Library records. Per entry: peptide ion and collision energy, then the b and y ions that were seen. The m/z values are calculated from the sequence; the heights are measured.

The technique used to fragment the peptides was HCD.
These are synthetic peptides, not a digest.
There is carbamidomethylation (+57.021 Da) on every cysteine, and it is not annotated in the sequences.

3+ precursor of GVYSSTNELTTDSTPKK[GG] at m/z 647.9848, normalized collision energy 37
pic 157.10 intensité 9 b2
pic 261.16 intensité 19 y1
pic 320.16 intensité 3 b3
pic 389.25 intensité 13 y2
pic 407.19 intensité 2 b4
pic 486.30 intensité 100 y3
pic 587.35 intensité 10 y4
pic 674.38 intensité 14 y5
pic 789.41 intensité 13 y6
pic 838.36 intensité 2 b8
pic 890.46 intensité 16 y7
pic 991.51 intensité 18 y8
pic 1104.59 intensité 7 y9
pic 1233.63 intensité 3 y10
pic 1347.68 intensité 1 y11

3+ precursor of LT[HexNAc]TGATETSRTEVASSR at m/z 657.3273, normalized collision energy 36
pic 175.12 intensité 23 y1
pic 349.18 intensité 5 y3
pic 420.22 intensité 12 y4
pic 496.76 intensité 4 y9++
pic 519.29 intensité 25 y5
pic 547.28 intensité 29 y10++
pic 611.80 intensité 12 y11++
pic 648.33 intensité 4 y6
pic 662.33 intensité 27 y12++
pic 697.85 intensité 12 y13++
pic 726.36 intensité 49 y14++
pic 749.38 intensité 13 y7
pic 776.88 intensité 100 y15++

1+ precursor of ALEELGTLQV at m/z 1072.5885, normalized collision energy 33
pic 185.13 intensité 56 b2
pic 246.14 intensité 35 y2
pic 314.17 intensité 54 b3
pic 359.23 intensité 13 y3
pic 443.21 intensité 100 b4
pic 556.30 intensité 37 b5
pic 613.32 intensité 12 b6
pic 714.37 intensité 27 b7

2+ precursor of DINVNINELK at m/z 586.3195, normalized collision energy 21
pic 147.11 intensité 7 y1
pic 229.12 intensité 48 b2
pic 260.20 intensité 8 y2
pic 343.16 intensité 54 b3
pic 389.24 intensité 4 y3
pic 415.24 intensité 2 y7++
pic 442.23 intensité 33 b4
pic 472.26 intensité 43 y8++
pic 503.28 intensité 21 y4
pic 528.81 intensité 3 y9++
pic 556.27 intensité 6 b5
pic 616.37 intensité 15 y5
pic 669.36 intensité 8 b6
pic 730.41 intensité 96 y6
pic 783.40 intensité 1 b7
pic 829.48 intensité 34 y7
pic 912.44 intensité 4 b8
pic 943.52 intensité 100 y8
pic 1025.53 intensité 3 b9

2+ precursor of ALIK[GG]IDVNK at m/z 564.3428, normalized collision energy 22
pic 147.11 intensité 11 y1
pic 185.13 intensité 26 b2
pic 261.16 intensité 15 y2
pic 298.21 intensité 15 b3
pic 360.22 intensité 11 y3
pic 415.74 intensité 9 y6++
pic 472.28 intensité 100 y7++
pic 475.25 intensité 23 y4
pic 528.82 intensité 12 y8++
pic 540.35 intensité 19 b4
pic 588.34 intensité 39 y5
pic 653.43 intensité 17 b5
pic 768.46 intensité 9 b6
pic 830.47 intensité 59 y6
pic 867.53 intensité 11 b7
pic 943.56 intensité 41 y7
pic 981.57 intensité 13 b8

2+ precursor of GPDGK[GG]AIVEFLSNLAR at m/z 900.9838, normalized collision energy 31
pic 175.12 intensité 14 y1
pic 246.16 intensité 5 y2
pic 270.11 intensité 8 b3
pic 327.13 intensité 6 b4
pic 473.28 intensité 8 y4
pic 560.32 intensité 28 y5
pic 569.27 intensité 47 b5
pic 640.30 intensité 47 b6
pic 673.40 intensité 19 y6
pic 753.39 intensité 54 b7
pic 766.43 intensité 12 y13++
pic 820.47 intensité 36 y7
pic 852.46 intensité 19 b8
pic 872.47 intensité 20 y15++
pic 949.51 intensité 84 y8
pic 981.50 intensité 16 b9
pic 1048.58 intensité 100 y9
pic 1128.57 intensité 9 b10
pic 1161.66 intensité 58 y10
pic 1232.70 intensité 93 y11

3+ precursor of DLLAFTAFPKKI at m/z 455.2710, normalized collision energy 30
pic 132.10 intensité 59 y1
pic 229.12 intensité 93 b2
pic 260.20 intensité 37 y2
pic 402.75 intensité 37 y7++
pic 476.29 intensité 44 y8++
pic 485.34 intensité 100 y4
pic 511.81 intensité 67 y9++
pic 568.35 intensité 48 y10++
pic 632.41 intensité 41 y5
pic 703.45 intensité 59 y6
pic 804.50 intensité 78 y7
pic 951.57 intensité 63 y8